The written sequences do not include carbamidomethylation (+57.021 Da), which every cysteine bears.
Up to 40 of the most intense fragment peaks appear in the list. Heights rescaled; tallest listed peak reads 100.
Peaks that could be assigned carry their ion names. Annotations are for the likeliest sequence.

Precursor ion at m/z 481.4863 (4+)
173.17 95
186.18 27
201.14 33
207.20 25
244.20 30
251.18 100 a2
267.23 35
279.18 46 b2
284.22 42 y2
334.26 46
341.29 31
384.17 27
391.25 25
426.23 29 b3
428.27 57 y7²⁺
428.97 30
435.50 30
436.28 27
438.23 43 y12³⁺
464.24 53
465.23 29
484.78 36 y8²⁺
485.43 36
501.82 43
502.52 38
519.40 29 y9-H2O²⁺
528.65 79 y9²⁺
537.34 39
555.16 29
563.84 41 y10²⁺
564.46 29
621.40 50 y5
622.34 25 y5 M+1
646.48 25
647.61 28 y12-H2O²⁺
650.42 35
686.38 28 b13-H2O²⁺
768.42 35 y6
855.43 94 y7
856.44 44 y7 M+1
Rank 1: MFFGEGQASLSFSHLHK
Confidence: almost certain, 99%
Other possibilities: n/a
Modified residues: none | Theoretical neutral mass: 1921.9145 Da | Precursor error: +0.8 ppm | Explained intensity: 50% | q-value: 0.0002 | Protein: Myomesin-2 (MYOM2, P54296) | Residues: 331-347 | Residues the ladder does not order: M1-F2, G4-E5, G6-Q7, S13-L15, H16-K17

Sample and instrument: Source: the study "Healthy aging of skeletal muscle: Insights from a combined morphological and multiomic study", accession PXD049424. In terms of species, the sample is from Homo sapiens. Recorded for this sample: material: skeletal muscle biopsy; clinical group: healthy (no neuromuscular disorder); extract: whole tissue protein lysate, tryptic digest. The protein sample was treated with trypsin for digestion. Which instrument and fragmentation? Orbitrap Fusion Lumos and HCD. The fragment scans are low resolution (about ±0.5 m/z).